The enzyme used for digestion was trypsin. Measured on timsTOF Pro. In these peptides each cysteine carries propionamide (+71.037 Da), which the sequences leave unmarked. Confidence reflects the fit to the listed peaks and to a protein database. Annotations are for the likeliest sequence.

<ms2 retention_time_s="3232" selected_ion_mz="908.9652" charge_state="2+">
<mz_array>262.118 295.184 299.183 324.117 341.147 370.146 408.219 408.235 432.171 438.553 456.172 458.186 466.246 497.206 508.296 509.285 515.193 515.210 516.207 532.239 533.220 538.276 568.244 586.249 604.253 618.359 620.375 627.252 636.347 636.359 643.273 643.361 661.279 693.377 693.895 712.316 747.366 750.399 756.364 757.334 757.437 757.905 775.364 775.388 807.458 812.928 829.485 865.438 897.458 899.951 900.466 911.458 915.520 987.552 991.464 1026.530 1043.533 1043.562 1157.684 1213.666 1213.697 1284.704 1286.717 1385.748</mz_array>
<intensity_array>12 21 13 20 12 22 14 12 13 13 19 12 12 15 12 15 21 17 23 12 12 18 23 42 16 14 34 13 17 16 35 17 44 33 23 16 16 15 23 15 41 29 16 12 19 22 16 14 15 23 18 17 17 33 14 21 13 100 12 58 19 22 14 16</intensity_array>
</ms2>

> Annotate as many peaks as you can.
NF internal = 262.118; y_3 = 408.219; b_4 = 432.171; b_5-H2O = 515.210; b_5 = 533.220; b_6-H2O = 586.249; b_6 = 604.253; y_5 = 620.375; b_7-H2O = 643.273; b_7 = 661.279; y_14^2 = 693.377; b_8-NH3 = 757.334; y_6 = 757.437; y_15^2 = 757.905; y_16-H2O^2 = 812.928; y_17^2 = 865.438; prec-H2O^2 = 899.951; y_10-NH3 = 1026.530; y_10 = 1043.562; y_12 = 1213.666; y_13 = 1284.704; y_14 = 1385.748

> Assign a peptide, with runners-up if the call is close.
SSQETAGIGASAHLVNFK [confident, 99%]

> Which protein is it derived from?
Nicotinamide phosphoribosyltransferase (NAMPT, P43490), residues 199 to 216.

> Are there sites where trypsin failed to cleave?
Zero.